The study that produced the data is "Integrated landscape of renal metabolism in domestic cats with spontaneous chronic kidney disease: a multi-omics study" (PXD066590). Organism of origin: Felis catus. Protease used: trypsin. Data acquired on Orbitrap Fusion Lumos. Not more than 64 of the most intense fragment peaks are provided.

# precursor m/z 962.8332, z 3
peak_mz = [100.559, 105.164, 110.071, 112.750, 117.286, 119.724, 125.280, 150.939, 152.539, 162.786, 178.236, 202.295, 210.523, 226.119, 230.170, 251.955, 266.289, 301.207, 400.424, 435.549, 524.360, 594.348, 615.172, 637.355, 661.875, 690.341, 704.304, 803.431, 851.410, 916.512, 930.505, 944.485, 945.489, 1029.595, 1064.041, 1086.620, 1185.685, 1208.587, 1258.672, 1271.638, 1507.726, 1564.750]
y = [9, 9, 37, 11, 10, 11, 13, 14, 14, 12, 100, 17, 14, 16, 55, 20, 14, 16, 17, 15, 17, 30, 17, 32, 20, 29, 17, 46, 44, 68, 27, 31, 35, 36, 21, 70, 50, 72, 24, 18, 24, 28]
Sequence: [+229.1629]-AGSNMLLIGVHGPTTPC[+57.0215]EEVSMK[+229.1629], 0.99
PTMs: a TMT 6/10/11-plex tag on the N-terminus, carbamidomethylation on C17 and a TMT 6/10/11-plex tag on K23
Theoretical neutral mass: 2885.4855 Da
Error: -2.7 ppm
Explained intensity: 53%
Bond coverage: 11 of 22
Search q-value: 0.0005
Taxon: Felis catus
Observed mass: 2885.478 Da
Residues whose order the peaks leave open: G2-M5, P13-T15, P16-V20, S21-K23
Fragment annotation: 1208.587: y8, 1086.620: b9, 916.512: b7, 230.170: tag ion, 1185.685: b10, 803.431: b6, 851.410: y13^2+, 110.071: H immonium, 1029.595: b8, 594.348: y3, 690.341: b5, 1564.750: y12, 1507.726: y11, 661.875: b11^2+, 301.207: b1